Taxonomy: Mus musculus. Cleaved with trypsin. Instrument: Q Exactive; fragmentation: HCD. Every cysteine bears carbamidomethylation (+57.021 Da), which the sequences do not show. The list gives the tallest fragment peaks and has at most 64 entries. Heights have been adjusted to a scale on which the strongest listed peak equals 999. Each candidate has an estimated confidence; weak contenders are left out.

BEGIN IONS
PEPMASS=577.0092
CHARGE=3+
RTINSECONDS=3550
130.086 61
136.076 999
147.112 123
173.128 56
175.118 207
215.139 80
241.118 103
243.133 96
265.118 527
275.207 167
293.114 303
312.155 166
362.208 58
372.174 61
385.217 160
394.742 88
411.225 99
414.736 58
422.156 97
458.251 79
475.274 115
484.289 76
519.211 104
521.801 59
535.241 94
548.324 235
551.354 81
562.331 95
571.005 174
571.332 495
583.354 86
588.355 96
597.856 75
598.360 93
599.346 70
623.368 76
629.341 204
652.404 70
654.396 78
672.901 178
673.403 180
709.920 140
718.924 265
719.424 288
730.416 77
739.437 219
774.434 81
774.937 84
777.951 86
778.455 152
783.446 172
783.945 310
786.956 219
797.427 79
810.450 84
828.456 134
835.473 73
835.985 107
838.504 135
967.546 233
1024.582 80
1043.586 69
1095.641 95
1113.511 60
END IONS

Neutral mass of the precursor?
1728.006 Da; that is (m/z − 1.00728) times 3.

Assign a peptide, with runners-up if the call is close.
{"RLDVVTGSLTVLSGRR": "secure"}

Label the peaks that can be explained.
{"571.332": "b11++", "786.956": "y15++", "175.118": "y1+", "673.403": "y13++ 13C", "672.901": "y13++", "571.005": "precursor-H2O+++", "385.217": "b3+", "778.455": "y15-NH3++", "828.456": "b8+", "475.274": "y4+", "588.355": "y5+", "562.331": "b11-H2O++", "394.742": "y7++", "777.951": "b15++", "583.354": "b5+", "810.450": "b8-H2O+", "1024.582": "b10-H2O+", "458.251": "y4-NH3+", "730.416": "y14++", "623.368": "y12++", "484.289": "b4+", "521.801": "b10++", "414.736": "b8++", "362.208": "b7-H2O++"}
Likely co-fragmented peptide: YEEIVKEVSTYIKK, charge 3, m/z 576.99; its peaks: y1+ 147.112, y2+ 275.207, b2+ 293.114, b3+ 422.156, b4+ 535.241, y4+ 551.354, y5+ 652.404, y6+ 739.437, y7+ 838.504, y8+ 967.546, y9+ 1095.641